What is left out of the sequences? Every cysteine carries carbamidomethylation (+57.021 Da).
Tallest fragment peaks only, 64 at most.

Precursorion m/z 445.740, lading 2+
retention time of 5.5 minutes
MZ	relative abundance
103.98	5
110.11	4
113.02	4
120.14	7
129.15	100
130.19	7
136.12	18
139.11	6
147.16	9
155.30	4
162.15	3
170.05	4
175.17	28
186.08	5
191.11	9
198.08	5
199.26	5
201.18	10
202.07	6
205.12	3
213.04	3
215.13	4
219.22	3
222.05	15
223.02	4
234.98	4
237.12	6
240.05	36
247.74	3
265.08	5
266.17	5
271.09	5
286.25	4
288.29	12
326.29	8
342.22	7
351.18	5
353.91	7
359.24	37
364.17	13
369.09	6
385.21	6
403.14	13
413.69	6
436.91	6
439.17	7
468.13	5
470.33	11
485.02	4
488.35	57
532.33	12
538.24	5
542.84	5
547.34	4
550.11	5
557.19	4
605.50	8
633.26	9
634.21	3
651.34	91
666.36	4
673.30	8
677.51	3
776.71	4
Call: [Gln->pyro-Glu]-QKYEALR (98%)
Backbone bonds with an ion: 5 of 6 | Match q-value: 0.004
Interpreted peaks: 136.12: imm. Y | 175.17: y1 | 222.05: b2-H2O | 240.05: b2 | 288.29: y2 | 326.29: y5++ | 342.22: y3-NH3 | 359.24: y3 | 385.21: b3-H2O | 403.14: b3 | 470.33: y4-H2O | 488.35: y4 | 532.33: b4 | 651.34: y5

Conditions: For digestion, trypsin was used. Source instrument: Orbitrap Fusion Lumos. Fragment m/z values are accurate only to about 0.5.